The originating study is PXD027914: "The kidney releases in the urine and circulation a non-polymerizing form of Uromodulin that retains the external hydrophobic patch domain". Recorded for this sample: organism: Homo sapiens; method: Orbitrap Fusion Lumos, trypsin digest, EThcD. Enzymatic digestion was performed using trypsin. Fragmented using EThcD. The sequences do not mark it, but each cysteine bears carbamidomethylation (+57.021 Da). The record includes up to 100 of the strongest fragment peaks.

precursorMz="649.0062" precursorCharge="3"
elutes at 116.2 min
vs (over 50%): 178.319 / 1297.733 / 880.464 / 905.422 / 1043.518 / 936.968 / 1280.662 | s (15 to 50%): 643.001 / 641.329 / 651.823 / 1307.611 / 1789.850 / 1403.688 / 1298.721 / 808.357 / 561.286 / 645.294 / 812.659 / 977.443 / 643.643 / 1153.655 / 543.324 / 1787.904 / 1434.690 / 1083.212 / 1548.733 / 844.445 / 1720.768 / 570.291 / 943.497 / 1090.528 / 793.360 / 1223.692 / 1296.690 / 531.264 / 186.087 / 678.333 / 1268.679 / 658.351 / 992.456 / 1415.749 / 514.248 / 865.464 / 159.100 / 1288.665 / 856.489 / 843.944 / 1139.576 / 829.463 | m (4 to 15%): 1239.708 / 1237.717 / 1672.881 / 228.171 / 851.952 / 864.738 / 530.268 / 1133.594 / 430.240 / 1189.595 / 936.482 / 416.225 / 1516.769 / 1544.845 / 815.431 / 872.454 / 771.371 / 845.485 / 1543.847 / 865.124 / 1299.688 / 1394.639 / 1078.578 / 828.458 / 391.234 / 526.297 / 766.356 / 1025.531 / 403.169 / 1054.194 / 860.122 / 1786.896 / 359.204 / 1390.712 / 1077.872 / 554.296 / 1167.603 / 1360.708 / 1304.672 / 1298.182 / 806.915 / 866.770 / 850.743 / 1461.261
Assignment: GQGGLLDVVLSPDFKEDR
P(correct): 0.99
Lower-ranked matches: none close
PTMs: none | Formula: C85H137N23O29 | Error: +0.8 ppm | Intensity explained: 36% | Bond coverage: 16 of 17 | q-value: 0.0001 | Order taken from the database: S11-P12
Peaks accounted for: 1304.672 y11, 851.952 y15++, 880.464 y16++ +G, 159.100 z1 +R, 403.169 z3 +ED, 531.264 z4 +K, 678.333 z5 +F, 793.360 z6 +D, 977.443 z8 +SP, 1090.528 z9 +L, 1189.595 z10 +V, 1288.665 z11 +V, 1403.688 z12 +D, 1516.769 z13 +L, 815.431 z14++ +L, 843.944 z15++ +G, 872.454 z16++ +G, 936.482 z17++ +Q, 186.087 b2 +GQ, 526.297 b6, 641.329 b7 +D, 430.240 c5, 543.324 c6 +L, 658.351 c7 +D, 856.489 c9 +VV, 1153.655 c12 +LSP, 1268.679 c13 +D, 1415.749 c14 +F, 1543.847 c15 +K, 1672.881 c16 +E, 1787.904 c17 +D, 1786.896 c17-H, 643.001 prec-H2O+++, 844.445 z15++ isotope, 1544.845 c15 isotope